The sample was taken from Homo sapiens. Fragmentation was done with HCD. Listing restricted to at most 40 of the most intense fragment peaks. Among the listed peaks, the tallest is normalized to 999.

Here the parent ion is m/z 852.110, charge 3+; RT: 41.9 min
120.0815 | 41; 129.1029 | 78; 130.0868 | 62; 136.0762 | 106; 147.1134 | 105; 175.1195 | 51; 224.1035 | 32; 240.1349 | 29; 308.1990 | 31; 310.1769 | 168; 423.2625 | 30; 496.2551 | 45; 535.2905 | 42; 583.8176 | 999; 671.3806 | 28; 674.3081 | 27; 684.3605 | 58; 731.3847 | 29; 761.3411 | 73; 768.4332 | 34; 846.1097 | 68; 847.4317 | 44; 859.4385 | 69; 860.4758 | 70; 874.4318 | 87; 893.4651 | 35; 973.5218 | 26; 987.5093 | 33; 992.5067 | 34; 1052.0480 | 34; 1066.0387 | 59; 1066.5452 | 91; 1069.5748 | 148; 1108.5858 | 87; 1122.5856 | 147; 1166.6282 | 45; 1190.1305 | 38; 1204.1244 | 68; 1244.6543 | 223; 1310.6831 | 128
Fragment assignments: 147.1134 (y(1)), 310.1769 (y(2)), 496.2551 (y(3)), 859.4385 (y(6)), 1069.5748 (y(8)), 535.2905 (y(8)(2+)), 1166.6282 (y(9)), 583.8176 (y(9)(2+)), 1310.6831 (y(11)), 129.1029 (y(1)-H2O), 130.0868 (y(1)-NH3), 846.1097 (parent-H2O(3+)), 308.1990 (int. PPI), 671.3806 (int. PPISYI), 136.0762 (imm. Y)
Leading candidate: MRISLQC[Carbamidomethyl]QARGSPPISYIWYK
Chance of being right: 90%
Share of listed intensity explained: 59% | Protein: V-set and immunoglobulin domain-containing protein 4 (VSIG4, Q9Y279) | Species: Homo sapiens | Measured neutral mass: 2553.308 Da